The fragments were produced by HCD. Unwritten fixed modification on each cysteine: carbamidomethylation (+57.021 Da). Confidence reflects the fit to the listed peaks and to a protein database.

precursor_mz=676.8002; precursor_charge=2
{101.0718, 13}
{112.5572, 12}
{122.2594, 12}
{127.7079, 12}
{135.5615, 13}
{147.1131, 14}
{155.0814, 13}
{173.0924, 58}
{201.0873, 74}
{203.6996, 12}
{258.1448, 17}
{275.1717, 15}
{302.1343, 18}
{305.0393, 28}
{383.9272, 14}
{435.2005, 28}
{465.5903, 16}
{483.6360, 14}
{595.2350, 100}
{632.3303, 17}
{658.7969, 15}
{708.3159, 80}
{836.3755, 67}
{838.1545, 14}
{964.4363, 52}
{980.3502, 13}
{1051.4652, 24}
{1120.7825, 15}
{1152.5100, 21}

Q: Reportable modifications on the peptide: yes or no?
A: No modification to report.

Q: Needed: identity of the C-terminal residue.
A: Lysine (K).

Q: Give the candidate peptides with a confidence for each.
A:
  AETSQQLCCQK (99%)

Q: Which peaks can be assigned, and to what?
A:
y1	147.1131
y2	275.1717
y3	435.2005
y4	595.2350
y5	708.3159
y6	836.3755
y7	964.4363
y8	1051.4652
y9	1152.5100
b2	201.0873
b3	302.1343
y2-NH3	258.1448
a2	173.0924
immonium Q	101.0718

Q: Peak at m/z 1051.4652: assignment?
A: m/z 1051.4652 corresponds to y8, i.e. the last 8 residues (SQQLCCQK), charge 1+.

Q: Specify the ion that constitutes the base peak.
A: m/z 595.2350 is labelled y4, which refers to the last 4 residues (CCQK), charge 1+.